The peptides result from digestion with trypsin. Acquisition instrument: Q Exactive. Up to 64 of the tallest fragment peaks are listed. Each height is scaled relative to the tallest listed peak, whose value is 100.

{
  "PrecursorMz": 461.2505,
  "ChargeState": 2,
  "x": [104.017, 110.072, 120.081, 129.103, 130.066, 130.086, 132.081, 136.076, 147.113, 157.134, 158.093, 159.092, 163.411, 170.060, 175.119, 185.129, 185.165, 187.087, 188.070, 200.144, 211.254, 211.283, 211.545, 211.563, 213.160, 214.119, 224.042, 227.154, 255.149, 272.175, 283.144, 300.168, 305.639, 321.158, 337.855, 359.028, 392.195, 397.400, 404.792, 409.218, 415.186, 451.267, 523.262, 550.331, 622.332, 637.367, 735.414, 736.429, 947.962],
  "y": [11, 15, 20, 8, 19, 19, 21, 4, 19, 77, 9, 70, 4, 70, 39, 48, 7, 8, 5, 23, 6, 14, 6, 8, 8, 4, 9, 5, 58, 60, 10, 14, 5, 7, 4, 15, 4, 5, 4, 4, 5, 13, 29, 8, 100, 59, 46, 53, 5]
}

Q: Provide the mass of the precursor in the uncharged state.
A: That works out to 920.486 Da: (m/z − 1.00728) × 2.

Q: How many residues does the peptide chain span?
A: It contains 7 residues.

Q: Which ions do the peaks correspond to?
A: 175.119 = y1 +R; 409.218 = y3 +YA; 523.262 = y4 +N; 622.332 = y5 +V; 735.414 = y6 +L; 300.168 = b2 +WL; 158.093 = y1-17; 392.195 = y3-17; 272.175 = a2; 136.076 = immonium Y; 159.092 = immonium W

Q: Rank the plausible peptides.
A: WLVNYAR
Confidence: firm, 99%